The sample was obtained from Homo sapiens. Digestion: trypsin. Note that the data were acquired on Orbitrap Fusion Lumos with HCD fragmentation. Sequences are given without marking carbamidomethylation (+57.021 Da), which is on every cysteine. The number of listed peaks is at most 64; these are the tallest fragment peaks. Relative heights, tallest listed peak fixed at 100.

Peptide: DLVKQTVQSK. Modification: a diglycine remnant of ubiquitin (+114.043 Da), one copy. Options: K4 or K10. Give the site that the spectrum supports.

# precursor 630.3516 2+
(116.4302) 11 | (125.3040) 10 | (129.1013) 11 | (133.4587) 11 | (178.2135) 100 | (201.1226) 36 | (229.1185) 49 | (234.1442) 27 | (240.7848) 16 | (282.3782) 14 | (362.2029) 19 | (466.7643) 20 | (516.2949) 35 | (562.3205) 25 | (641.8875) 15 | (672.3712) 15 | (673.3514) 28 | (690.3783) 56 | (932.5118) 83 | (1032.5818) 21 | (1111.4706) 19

The ion evidence from y2 at 234.1442, y5 at 562.3205 and y6 at 690.3783 matches a modified K4 and not a modification on K10. K4 is the site: DLVK(gg)QTVQSK.

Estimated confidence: 99%
Fragment ions:
932.51 y7
690.38 y6
229.12 b2
201.12 a2
516.29 y8 2+
673.35 y6-NH3
234.14 y2
562.32 y5
466.76 y7 2+
362.20 y3
672.37 y6-H2O
129.10 y1-H2O